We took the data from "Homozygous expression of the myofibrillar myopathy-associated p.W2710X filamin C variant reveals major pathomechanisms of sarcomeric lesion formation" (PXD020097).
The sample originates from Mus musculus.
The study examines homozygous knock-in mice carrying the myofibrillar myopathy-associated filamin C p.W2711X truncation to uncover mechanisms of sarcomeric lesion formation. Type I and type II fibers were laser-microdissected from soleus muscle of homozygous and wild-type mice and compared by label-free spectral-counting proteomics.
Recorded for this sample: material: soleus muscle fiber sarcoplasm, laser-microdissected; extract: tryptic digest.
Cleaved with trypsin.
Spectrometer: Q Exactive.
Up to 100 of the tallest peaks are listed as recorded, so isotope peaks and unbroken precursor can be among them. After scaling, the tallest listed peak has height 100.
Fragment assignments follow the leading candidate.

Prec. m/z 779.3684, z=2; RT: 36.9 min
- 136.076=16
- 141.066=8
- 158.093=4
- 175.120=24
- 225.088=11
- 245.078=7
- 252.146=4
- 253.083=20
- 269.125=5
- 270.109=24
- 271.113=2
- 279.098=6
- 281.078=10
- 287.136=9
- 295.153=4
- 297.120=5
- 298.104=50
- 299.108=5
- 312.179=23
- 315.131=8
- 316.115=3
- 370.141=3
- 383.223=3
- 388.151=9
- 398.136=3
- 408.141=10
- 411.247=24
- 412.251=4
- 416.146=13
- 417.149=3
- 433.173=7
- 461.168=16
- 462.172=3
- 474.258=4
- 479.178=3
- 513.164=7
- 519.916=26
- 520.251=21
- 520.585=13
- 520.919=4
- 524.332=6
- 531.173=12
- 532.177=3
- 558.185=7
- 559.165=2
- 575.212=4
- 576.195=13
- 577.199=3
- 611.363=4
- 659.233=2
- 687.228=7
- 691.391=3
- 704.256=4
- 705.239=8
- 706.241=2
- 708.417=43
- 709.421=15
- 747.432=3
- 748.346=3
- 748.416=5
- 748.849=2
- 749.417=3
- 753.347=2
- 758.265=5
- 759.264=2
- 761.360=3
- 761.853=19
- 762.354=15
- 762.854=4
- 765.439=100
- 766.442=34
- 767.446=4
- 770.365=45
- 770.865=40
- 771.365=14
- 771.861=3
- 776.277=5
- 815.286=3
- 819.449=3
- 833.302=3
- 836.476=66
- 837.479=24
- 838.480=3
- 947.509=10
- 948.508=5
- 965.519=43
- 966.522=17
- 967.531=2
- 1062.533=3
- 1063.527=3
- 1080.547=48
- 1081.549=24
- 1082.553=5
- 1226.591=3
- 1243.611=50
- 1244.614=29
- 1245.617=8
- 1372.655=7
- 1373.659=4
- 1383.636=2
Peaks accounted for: immonium Y 136.076, a1 158.093, y1 175.120, int(DE) 245.078, int(YD) 279.098, a2 287.136, y2-NH3 295.153, b2-H2O 297.120, b2-NH3 298.104, b2-NH3 iso1 299.108, y2 312.179, b2 315.131, int(DEA) 316.115, y7²⁺ 383.223, int(EYD) 408.141, y3 411.247, y3 iso1 412.251, b3-NH3 461.168, b3-NH3 iso1 462.172, y9-H2O²⁺ 474.258, int(YDEA) 479.178, y4 524.332, b4-H2O 575.212, b4-NH3 576.195, b4-NH3 iso1 577.199, y5 611.363, y6-NH3 691.391, b5-H2O 704.256, b5-NH3 705.239, b5-NH3 iso1 706.241, y6 708.417, y6 iso1 709.421, y7-H2O 747.432, y7-NH3 748.416, y7-NH3 iso1 749.417, y7 765.439, y7 iso1 766.442, y7 iso2 767.446, precursor-H2O²⁺ 770.365, precursor-H2O²⁺ iso1 770.865, precursor-H2O²⁺ iso2 771.365, precursor-H2O²⁺ iso3 771.861, b6-NH3 776.277, y8-NH3 819.449, b7-NH3 833.302, y8 836.476, y8 iso1 837.479, y8 iso2 838.480, y9-H2O 947.509, y9-H2O iso1 948.508, y9 965.519, y9 iso1 966.522, y9 iso2 967.531, y10-H2O 1062.533, y10-NH3 1063.527, y10 1080.547, y10 iso1 1081.549, y10 iso2 1082.553, y11-NH3 1226.591, y11 1243.611, y11 iso1 1244.614, y11 iso2 1245.617, y12 1372.655, y12 iso1 1373.659
Sequence: (cam)-QEYDEAGPSIVHR
How sure: very weak, 15%
Other possibilities: QE(cam)YDEAGPSIVHR (very weak, 10%); something unlisted (moderate, 75%)
Localization is not certain.
Precursor neutral mass: 1556.722 Da